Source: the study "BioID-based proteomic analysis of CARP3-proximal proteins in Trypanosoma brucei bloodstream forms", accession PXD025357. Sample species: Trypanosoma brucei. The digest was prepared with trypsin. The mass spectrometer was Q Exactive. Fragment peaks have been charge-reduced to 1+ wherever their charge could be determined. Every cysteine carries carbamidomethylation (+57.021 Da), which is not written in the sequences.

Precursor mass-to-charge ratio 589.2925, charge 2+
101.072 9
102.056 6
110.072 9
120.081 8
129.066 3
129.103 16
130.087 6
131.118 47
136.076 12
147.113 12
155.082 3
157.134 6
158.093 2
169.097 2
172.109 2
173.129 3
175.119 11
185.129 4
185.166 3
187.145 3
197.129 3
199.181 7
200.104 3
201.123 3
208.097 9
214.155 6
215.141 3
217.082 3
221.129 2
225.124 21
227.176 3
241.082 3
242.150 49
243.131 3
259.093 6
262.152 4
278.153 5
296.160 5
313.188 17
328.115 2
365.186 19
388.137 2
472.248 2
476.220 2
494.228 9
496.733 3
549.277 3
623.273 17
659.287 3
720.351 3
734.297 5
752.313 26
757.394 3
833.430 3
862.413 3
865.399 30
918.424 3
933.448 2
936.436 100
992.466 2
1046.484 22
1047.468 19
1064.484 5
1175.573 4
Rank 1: LQALEEESMK
Match confidence: near certain, 99%
Calculated monoisotopic mass: 1176.5696 Da
Error: +0.7 ppm
Intensity explained: 71%
Bonds covered: 8 of 9
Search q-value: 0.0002
Protein: arginine--tRNA ligase (Tb11.46.0008, Q386W0)
Protein positions: 229-238
Species: Trypanosoma brucei
Order taken from the database: L1-Q2
Marked peaks: y1 (147.113), y2 (278.153), y3 (365.186), y4 (494.228), y5 (623.273), y6 (752.313), y7 (865.399), y8 (936.436), b2 (242.150), b3 (313.188), y1-H2O (129.103), y1-NH3 (130.087), y4-H2O (476.220), y6-H2O (734.297), y8-H2O (918.424), y9-H2O (1046.484), y9-NH3 (1047.468), b2-NH3 (225.124), b3-NH3 (296.160), a2 (214.155), internal AL-CO (157.134), internal QA-CO (172.109), internal AL (185.129), internal QA (200.104), internal ES (217.082), internal EE-H2O (241.082), internal EE (259.093), internal EEE (388.137), imm Q (101.072), imm E (102.056)